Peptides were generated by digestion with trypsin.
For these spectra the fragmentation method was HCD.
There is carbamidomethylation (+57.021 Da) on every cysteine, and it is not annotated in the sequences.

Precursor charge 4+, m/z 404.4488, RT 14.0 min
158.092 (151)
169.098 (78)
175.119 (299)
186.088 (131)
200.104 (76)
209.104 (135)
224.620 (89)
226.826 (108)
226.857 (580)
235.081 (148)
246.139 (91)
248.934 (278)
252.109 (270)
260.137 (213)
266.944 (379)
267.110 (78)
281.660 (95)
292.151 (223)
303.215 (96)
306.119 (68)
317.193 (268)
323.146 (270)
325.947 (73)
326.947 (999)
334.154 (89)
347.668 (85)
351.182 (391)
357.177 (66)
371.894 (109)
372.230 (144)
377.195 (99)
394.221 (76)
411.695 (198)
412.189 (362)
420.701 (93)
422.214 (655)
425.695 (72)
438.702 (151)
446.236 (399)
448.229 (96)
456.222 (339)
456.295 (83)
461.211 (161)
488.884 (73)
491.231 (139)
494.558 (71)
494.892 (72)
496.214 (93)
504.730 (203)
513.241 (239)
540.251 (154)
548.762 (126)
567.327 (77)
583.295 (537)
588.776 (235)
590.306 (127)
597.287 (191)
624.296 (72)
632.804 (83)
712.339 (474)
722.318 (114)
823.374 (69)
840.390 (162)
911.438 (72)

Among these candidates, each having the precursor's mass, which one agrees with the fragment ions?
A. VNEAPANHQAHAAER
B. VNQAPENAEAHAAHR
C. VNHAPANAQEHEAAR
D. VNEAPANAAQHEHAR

VNHAPANAQEHEAAR, option C. The b and y ion matches total 4 for A, 1 for B, 17 for C and 1 for D.

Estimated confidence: 99%
Peaks accounted for: y1-NH3 at 158.092, AP internal at 169.098, y1 at 175.119, AN internal at 186.088, AQ internal at 200.104, HA internal at 209.104, NH internal at 252.109, b5 2+ at 260.137, EH internal at 267.110, y5 2+ at 292.151, y3 at 317.193, NHA internal at 323.146, b3-NH3 at 334.154, y6-H2O 2+ at 347.668, HAPA internal at 377.195, a4 at 394.221, y7-H2O 2+ at 411.695, y7-NH3 2+ at 412.189, y7 2+ at 420.701, b4 at 422.214, y4 at 446.236, y8 2+ at 456.222, y9-NH3 2+ at 504.730, y9 2+ at 513.241, y10-NH3 2+ at 540.251, y10 2+ at 548.762, y5 at 583.295, y11-NH3 2+ at 588.776, b6 at 590.306, y11 2+ at 597.287, y12-NH3 2+ at 624.296, y12 2+ at 632.804, y6 at 712.339, y7-NH3 at 823.374, y7 at 840.390, y8 at 911.438